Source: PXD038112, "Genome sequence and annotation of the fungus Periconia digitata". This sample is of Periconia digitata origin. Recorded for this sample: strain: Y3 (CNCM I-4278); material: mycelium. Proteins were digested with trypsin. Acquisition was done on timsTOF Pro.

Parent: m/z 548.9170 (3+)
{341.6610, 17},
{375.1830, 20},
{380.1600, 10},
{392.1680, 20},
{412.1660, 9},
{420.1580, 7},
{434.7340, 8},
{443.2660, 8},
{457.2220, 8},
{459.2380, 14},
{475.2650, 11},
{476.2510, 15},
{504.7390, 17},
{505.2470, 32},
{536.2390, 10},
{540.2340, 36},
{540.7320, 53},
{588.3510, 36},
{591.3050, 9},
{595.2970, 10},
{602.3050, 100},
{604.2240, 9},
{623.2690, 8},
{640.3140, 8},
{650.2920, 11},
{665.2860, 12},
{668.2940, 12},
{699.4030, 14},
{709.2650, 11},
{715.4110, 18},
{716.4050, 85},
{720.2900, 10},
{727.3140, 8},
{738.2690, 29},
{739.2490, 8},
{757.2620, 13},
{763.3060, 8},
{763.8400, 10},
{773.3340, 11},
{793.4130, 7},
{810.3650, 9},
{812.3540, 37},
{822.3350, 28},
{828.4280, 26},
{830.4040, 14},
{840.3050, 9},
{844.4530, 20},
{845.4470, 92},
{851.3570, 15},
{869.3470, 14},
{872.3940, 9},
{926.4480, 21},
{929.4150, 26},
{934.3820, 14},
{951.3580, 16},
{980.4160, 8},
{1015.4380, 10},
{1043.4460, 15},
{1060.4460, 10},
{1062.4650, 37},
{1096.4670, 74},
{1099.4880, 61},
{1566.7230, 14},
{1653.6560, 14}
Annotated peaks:
y5 602.31
y4 505.25
b10 929.42
y3 392.17
b11 1043.45
y8 830.40
b7 668.29
b7-H2O 650.29
y15(2+) 773.33
b9 872.39
b15-NH3(2+) 727.31
Top hit: VGDHGTTFGGNPLGC[+57.0215]R (very strong)
Modifications: carbamidomethylation on C15
Precursor mass error: -11.1 ppm
Explained intensity: 19%
Backbone bonds with an ion: 8 of 15
Organism: Periconia digitata
Measured neutral mass: 1643.729 Da
Order not shown by the fragments: G2-T7, G14-R16